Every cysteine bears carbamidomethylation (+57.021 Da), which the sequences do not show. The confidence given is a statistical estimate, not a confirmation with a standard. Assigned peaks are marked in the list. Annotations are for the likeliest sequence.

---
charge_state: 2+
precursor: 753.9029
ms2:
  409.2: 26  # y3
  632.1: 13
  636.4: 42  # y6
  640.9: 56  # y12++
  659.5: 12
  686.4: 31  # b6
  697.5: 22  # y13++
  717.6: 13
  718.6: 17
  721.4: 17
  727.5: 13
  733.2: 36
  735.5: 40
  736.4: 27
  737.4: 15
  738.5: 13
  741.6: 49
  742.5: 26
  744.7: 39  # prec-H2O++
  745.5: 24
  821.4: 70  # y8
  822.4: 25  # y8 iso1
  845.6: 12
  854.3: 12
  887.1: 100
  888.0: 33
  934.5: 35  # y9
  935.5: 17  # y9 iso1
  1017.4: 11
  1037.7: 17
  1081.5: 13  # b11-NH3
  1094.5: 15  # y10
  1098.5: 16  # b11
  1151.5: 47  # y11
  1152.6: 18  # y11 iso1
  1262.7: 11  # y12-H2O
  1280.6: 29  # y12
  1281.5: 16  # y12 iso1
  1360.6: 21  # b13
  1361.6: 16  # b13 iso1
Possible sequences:
#1 LLEGCLANGGLYVK (confident)
Calculated mass: 1505.7912 Da
Explained intensity: 53%
Bonds covered: 9 of 13
Precursor neutral mass: 1505.791 Da
Order taken from the database: A7-N8, G9-L11, Y12-V13

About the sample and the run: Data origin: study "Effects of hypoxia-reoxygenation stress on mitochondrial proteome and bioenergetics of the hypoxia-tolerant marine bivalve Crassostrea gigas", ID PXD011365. The sample was sourced from Magallana gigas. The sample: material: gill mitochondria; extract: phosphoprotein-enriched mitochondrial proteins. The protease used was trypsin. Fragment masses are of low resolution, good to about 0.5 m/z.